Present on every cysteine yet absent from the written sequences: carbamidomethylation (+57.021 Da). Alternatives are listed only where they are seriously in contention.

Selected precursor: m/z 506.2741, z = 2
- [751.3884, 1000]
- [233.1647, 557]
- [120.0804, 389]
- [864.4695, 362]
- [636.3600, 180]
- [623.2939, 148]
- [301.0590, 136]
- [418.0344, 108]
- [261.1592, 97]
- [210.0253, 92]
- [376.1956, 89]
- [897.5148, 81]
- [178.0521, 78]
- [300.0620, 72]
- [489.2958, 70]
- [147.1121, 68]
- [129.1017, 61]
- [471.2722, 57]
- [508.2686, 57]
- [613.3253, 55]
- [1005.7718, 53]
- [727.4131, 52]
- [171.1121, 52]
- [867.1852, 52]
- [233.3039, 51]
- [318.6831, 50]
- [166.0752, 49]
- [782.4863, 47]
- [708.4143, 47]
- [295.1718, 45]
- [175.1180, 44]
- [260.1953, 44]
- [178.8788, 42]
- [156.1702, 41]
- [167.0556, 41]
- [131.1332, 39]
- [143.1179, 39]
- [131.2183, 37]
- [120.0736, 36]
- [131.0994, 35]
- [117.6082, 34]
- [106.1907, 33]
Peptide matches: {"FLDFWRK": "good, 95%"}
Chemical formula: C51H70N12O10; Bond coverage: 5 of 6; Protein: Nuclear protein localization protein 4 homolog (Nploc4, P60670); Protein's organism: Mus musculus
Fragment ions:
- [751.3884, 1000] y5
- [233.1647, 557] a2
- [120.0804, 389] immonium F
- [864.4695, 362] y6
- [636.3600, 180] y4
- [623.2939, 148] n/a
- [301.0590, 136] n/a
- [418.0344, 108] n/a
- [261.1592, 97] b2
- [210.0253, 92] n/a
- [376.1956, 89] y5^2
- [897.5148, 81] n/a
- [178.0521, 78] n/a
- [300.0620, 72] n/a
- [489.2958, 70] y3
- [147.1121, 68] y1
- [129.1017, 61] y1-H2O
- [471.2722, 57] n/a
- [508.2686, 57] n/a
- [613.3253, 55] n/a
- [1005.7718, 53] n/a
- [727.4131, 52] n/a
- [171.1121, 52] n/a
- [867.1852, 52] n/a
- [233.3039, 51] n/a
- [318.6831, 50] y4^2
- [166.0752, 49] n/a
- [782.4863, 47] n/a
- [708.4143, 47] n/a
- [295.1718, 45] n/a
- [175.1180, 44] n/a
- [260.1953, 44] n/a
- [178.8788, 42] n/a
- [156.1702, 41] n/a
- [167.0556, 41] n/a
- [131.1332, 39] n/a
- [143.1179, 39] n/a
- [131.2183, 37] n/a
- [120.0736, 36] n/a
- [131.0994, 35] n/a
- [117.6082, 34] n/a
- [106.1907, 33] n/a

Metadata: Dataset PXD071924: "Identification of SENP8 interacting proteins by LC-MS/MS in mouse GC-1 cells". The analysed material came from Mus musculus. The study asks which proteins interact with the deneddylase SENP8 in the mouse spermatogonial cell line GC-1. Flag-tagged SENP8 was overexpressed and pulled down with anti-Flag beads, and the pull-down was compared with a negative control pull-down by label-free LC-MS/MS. Recorded for this sample: strain: GC-1 spermatogonial cell line; material: cell lysate; genotype: Flag-SENP8 overexpression; extract: anti-Flag immunoprecipitation, in-gel digest. The protease here was trypsin. These spectra were measured on Orbitrap Fusion Lumos. Note that fragments of known charge are reported as if singly charged.